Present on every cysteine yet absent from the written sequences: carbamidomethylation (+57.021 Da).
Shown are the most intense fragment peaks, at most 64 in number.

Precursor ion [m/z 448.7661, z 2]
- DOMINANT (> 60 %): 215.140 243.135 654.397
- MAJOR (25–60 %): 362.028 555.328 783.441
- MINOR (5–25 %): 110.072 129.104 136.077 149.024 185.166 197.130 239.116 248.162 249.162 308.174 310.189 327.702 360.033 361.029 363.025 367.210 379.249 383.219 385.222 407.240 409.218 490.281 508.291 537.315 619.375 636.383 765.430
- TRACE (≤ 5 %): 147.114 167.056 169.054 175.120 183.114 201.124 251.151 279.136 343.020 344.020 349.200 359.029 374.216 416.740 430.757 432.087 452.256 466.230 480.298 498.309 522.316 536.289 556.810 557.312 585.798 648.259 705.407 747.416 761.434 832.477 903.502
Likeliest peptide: LEVGIHTK 0.99
Modifications: none
Elemental formula: C40H69N11O12
Matched intensity: 69%
Bond coverage: 7 of 7
Protein match: Transmembrane protein 184C (TMEM184C, Q9NVA4)
Location: 40-47
Species: Homo sapiens
Matched peaks:
immonium H	110.072
y1-18	129.104
y1	147.114
a2	215.140
HT internal	239.116
b2	243.135
y2	248.162
IH internal	251.151
GIH internal	308.174
y6^2+	327.702
y3-18	367.210
y7-18^2+	383.219
y3	385.222
VGIH internal	407.240
y4-18	480.298
y4	498.309
y5-18	537.315
y5	555.328
y6-18	636.383
y6	654.397
y7-18	765.430
y7	783.441

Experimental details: Sampled organism(s): Homo sapiens. The sample was digested using trypsin. Note that fragmentation was by HCD.